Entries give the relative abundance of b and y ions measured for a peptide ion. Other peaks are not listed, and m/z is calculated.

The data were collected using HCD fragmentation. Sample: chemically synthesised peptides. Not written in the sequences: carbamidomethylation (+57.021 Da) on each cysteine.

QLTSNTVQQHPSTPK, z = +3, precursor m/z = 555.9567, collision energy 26
147.113, 6 "y1"
242.150, 16 "b2"
244.166, 26 "y2"
461.741, 21 "y8^2"
511.275, 33 "y9^2"
529.298, 29 "y5"
544.273, 52 "b5"
561.799, 38 "y10^2"
618.820, 56 "y11^2"
662.336, 56 "y12^2"
666.357, 13 "y6"
712.860, 100 "y13^2"
769.402, 13 "y14^2"
922.474, 16 "y8"
1021.543, 15 "y9"

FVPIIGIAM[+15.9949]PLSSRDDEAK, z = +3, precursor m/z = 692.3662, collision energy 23
147.113, 1 "y1"
218.150, 5 "y2"
247.144, 24 "b2"
344.197, 3 "b3"
347.193, 1 "y3"
457.281, 4 "b4"
559.278, 1 "y10^2"
570.365, 6 "b5"
627.386, 1 "b6"
632.796, 5 "y11^2"
668.314, 15 "y12^2"
724.856, 9 "y13^2"
753.367, 65 "y14^2"
809.909, 88 "y15^2"
866.451, 10 "y16^2"
914.977, 100 "y17^2"
1117.548, 2 "y10"

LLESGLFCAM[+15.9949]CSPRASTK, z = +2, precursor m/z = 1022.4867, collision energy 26
227.175, 16 "b2"
248.160, 12 "y2"
335.193, 16 "y3"
613.356, 24 "b6"
659.383, 41 "y6"
746.416, 31 "y7"
760.424, 22 "b7"
772.855, 17 "y13^2"
801.365, 29 "y14^2"
844.881, 87 "y15^2"
906.446, 46 "y8"
909.403, 94 "y16^2"
920.455, 17 "b8"
965.945, 22 "y17^2"
991.492, 17 "b9"
1124.519, 44 "y10"
1284.549, 100 "y11"
1431.618, 81 "y12"
1544.702, 21 "y13"
1601.723, 19 "y14"